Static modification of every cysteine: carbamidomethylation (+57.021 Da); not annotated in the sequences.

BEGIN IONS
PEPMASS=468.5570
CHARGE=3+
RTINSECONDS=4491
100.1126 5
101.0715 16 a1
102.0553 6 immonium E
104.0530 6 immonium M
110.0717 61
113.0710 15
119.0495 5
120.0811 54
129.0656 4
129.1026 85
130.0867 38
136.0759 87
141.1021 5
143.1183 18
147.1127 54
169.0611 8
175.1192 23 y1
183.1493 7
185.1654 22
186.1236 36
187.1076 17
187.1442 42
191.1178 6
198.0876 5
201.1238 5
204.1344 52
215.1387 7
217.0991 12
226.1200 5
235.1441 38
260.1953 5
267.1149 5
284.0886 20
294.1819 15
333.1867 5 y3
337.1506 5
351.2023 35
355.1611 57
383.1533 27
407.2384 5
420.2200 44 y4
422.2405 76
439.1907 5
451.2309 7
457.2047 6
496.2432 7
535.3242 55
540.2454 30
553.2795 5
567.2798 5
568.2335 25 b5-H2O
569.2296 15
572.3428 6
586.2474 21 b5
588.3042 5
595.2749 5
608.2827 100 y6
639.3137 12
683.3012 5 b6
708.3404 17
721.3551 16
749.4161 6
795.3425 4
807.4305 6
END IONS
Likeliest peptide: QEVNDPLGMSGTR
Certainty: confident, 99%
Modifications: none | Elemental formula: C56H94N18O22S | Theoretical neutral mass: 1402.6511 Da | Error: -1.4 ppm | Matched intensity: 18% | Bond coverage: 6 of 12 | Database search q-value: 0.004 | From protein: Cell division protein FtsA (ftsA, O25629) | Protein's organism: Helicobacter pylori

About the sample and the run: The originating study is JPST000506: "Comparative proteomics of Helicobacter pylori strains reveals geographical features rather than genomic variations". Experimental condition: organism: Helicobacter pylori. Enzymatic digestion was performed using trypsin.